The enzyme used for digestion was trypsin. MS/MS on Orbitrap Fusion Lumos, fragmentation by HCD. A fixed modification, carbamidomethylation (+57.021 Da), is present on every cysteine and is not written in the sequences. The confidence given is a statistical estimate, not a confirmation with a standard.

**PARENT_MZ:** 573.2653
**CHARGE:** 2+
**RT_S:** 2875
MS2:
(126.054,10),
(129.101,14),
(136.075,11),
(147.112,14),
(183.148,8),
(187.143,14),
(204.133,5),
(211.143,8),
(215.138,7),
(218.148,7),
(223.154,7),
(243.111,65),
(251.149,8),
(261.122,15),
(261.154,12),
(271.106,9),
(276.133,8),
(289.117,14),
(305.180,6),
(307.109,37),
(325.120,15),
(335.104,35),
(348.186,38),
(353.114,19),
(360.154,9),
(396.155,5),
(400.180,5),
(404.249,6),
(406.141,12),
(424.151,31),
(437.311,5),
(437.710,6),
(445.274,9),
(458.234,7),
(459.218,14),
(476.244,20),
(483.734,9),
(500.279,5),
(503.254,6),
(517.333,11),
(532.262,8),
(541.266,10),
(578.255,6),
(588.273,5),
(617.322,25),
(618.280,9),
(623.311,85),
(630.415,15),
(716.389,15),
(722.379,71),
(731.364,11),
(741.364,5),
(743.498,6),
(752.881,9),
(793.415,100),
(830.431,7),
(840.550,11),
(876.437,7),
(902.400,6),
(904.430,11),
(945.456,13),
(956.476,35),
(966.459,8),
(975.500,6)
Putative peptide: (ac)-M(ox)YAVFQSGGK
Confidence in the match: near certain
Alternatives: none in contention
Modifications: acetylation on the N-terminus and oxidation on M1; Formula: C51H76N12O16S; Error: -5.5 ppm; Precursor neutral mass: 1144.516 Da; Residues whose order the peaks leave open: none
Assigned peaks: y8 793.415 | y6 623.311 | y7 722.379 | y4 348.186 | b2-H2O 335.104 | y9 956.476 | b3 424.151 | y5 476.244 | b2 353.114 | a2 325.120 | y1-H2O 129.101 | b2-CH4SO 289.117 | y1 147.112 | y5-NH3 459.218 | b3-H2O 406.141 | y3 261.154 | imm(Y) 136.075 | parent-CH4SO 2+ 541.266 | b3-CH4SO 360.154 | int FQ 276.133 | y5-H2O 458.234 | y2 204.133 | a3 396.155